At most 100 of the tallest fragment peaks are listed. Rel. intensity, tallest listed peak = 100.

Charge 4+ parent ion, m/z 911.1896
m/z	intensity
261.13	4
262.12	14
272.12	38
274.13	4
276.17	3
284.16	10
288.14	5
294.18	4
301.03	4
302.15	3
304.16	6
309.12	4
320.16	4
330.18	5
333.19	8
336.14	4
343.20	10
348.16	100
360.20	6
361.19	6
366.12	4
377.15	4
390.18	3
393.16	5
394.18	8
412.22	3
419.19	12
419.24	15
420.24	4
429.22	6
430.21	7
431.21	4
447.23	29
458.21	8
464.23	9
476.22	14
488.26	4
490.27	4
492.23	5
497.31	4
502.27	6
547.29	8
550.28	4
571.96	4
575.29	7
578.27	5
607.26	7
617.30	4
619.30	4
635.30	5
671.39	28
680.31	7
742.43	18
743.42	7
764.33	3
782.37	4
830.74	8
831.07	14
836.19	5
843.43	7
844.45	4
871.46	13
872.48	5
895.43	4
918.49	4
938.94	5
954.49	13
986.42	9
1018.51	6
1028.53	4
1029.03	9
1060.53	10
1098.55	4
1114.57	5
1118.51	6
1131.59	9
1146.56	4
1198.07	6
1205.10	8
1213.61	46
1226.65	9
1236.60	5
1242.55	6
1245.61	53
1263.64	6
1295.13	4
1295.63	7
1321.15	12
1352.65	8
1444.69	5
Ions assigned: 671.39 = y6+, 742.43 = y7+, 871.46 = y8+, 1018.51 = y9+, 1131.59 = y10+, 502.27 = y14+++, 1060.53 = y19++, 1146.56 = y21++, 1245.61 = y23++, 830.74 = y23+++, 1295.13 = y24++, 1352.65 = y25++, 348.16 = b3+, 447.23 = b4+, 578.27 = b5+, 635.30 = b6+, 1114.57 = y10-NH3+, 1028.53 = y19-CH4SO++, 1213.61 = y23-CH4SO++, 1236.60 = y23-H2O++, 284.16 = b3-CH4SO+, 429.22 = b4-H2O+, 320.16 = a3+, 262.12 = int. GFG, 272.12 = int. GVD, 288.14 = int. VMG, 304.16 = int. FGV, 336.14 = int. MGF, 343.20 = int. TQL, 360.20 = int. M(ox)LV, 361.19 = int. GFGV, 393.16 = int. MGFG, 419.19 = int. FGVD, 831.07 = y23+++ M+1, 1029.03 = y19-CH4SO++ M+1, 1295.63 = y24++ M+1
Peptide call: SM(ox)LVMGFGVDVPTGDTNERDSTGKIM(ox)EAPTQLGR - 90%
Modified residues: oxidation on M2 and oxidation on M26; Molecular formula: C151H249N43O55S3; Theoretical neutral mass: 3640.7171 Da; Precursor mass error: +3.3 ppm; Explained intensity: 62%; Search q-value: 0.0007; Source protein: Transporter (NITMOv2_1616, A0A0K2GAS0); Organism: Nitrospira moscoviensis; Measured neutral mass: 3640.729 Da; Order not shown by the fragments: S1-L3, F7-V9, P12-T13, G14-D15, T16-D20, S21-K24, P29-R34

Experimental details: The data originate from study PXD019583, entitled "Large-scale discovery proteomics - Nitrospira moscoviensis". The sample material stems from Nitrospira moscoviensis. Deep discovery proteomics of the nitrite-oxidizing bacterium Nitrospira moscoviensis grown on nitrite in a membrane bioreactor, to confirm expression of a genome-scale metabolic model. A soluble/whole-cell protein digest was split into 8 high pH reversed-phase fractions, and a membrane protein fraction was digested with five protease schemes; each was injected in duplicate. The sample: strain: M-1; genome: NZ_CP011801.1; material: cells; medium: NOB mineral salts medium with nitrite; setting: membrane bioreactor, steady state; extract: membrane protein fraction (DDM solubilised). The digesting enzyme was trypsin. Tandem mass spectra were obtained on Q Exactive.